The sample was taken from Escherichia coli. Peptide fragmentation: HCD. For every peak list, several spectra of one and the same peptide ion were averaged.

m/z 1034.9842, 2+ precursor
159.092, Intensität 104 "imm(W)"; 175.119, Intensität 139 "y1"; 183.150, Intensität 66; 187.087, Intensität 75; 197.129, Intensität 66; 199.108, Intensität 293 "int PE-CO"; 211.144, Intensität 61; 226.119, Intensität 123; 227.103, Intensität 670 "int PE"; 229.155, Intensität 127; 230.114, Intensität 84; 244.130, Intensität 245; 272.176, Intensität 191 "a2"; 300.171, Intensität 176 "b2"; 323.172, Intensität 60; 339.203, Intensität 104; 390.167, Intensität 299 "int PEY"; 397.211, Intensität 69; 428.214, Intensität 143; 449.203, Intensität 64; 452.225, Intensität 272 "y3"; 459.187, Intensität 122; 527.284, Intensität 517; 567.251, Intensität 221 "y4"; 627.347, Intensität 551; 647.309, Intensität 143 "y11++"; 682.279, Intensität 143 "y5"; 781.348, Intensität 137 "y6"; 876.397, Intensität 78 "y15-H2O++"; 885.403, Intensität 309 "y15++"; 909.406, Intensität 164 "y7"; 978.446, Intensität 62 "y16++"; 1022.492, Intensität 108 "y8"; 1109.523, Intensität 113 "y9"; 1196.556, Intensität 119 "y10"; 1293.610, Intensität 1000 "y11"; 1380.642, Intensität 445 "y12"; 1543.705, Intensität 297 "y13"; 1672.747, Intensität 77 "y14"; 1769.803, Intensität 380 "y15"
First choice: IWPEYSPSSLQVDDNYR
Conf.: almost certain, 99%
Formula: C93H133N23O31 | Calculated monoisotopic mass: 2067.9538 Da | Matched intensity: 71% | Cleavages seen: 15 of 16